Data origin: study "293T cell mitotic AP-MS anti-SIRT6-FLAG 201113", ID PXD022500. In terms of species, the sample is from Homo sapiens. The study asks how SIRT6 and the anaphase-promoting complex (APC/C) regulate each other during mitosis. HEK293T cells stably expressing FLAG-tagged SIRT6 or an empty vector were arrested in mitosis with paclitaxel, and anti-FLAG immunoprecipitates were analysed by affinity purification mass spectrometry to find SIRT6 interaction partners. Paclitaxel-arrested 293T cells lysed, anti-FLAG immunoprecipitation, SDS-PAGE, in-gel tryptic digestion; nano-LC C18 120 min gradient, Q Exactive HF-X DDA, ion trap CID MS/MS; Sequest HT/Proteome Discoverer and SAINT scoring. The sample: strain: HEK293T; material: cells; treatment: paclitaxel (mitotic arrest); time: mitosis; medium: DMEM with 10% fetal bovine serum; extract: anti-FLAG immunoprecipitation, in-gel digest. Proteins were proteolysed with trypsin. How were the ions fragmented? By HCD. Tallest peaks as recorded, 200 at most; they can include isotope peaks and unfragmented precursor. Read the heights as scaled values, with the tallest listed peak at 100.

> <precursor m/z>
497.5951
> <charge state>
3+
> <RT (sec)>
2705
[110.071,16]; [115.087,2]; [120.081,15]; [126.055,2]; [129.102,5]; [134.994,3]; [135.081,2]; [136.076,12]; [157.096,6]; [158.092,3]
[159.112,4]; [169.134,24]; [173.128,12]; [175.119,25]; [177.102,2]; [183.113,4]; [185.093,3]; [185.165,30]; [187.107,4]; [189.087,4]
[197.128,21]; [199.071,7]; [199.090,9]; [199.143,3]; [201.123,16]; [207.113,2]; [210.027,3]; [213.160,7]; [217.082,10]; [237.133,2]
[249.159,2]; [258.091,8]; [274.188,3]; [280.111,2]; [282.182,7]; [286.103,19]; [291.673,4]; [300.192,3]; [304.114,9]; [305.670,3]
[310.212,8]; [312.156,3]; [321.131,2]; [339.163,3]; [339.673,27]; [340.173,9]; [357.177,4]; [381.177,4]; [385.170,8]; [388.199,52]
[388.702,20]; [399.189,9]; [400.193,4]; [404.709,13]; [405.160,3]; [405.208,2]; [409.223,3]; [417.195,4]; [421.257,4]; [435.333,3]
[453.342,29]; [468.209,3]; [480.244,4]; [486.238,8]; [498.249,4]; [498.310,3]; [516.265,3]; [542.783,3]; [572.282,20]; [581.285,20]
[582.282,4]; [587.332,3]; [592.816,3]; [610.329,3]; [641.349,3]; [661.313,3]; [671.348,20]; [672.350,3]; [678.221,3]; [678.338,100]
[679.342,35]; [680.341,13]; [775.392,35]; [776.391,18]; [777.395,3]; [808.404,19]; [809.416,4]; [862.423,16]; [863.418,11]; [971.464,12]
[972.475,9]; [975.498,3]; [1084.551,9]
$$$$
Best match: LSESVLSPPC[Carbamidomethyl]FVR, 0.99
Modifications: carbamidomethylation on C10
Chemical formula: C66H107N17O20S
Explained intensity: 63%
Bonds covered: 10 of 12
Protein: Ubiquitin carboxyl-terminal hydrolase 7 (USP7, Q93009)
Protein positions: 81-93
Measured neutral mass: 1489.763 Da
Assignments: 175.119 y1 +R, 274.188 y2 +V, 421.257 y3 +F, 581.285 y4 +C[Carbamidomethyl], 678.338 y5 +P, 339.673 y5^2+, 775.392 y6 +P, 388.199 y6^2+, 862.423 y7 +S, 975.498 y8 +L, 201.123 b2 +LS, 417.195 b4 +ES, 516.265 b5 +V, 158.092 y1-NH3, 661.313 y5-NH3, 183.113 b2-H2O, 312.156 b3-H2O, 399.189 b4-H2O, 173.128 a2, 157.096 internal-SP-CO, 159.112 internal-SV-CO, 185.093 internal-SP, 185.165 internal-VL-CO, 187.107 internal-SV, 189.087 internal-SE-CO, 199.071 internal-SE-H2O, 213.160 internal-VL, 217.082 internal-SE, 258.091 internal-PC[Carbamidomethyl], 282.182 internal-SVL-H2O, 286.103 internal-SES-H2O, 300.192 internal-SVL, 304.114 internal-SES, 405.160 internal-PC[Carbamidomethyl]F, 120.081 imm(F), 340.173 y5^2+ iso1, 388.702 y6^2+ iso1, 400.193 b4-H2O iso1, 679.342 y5 iso1, 680.341 y5 iso2, 776.391 y6 iso1, 777.395 y6 iso2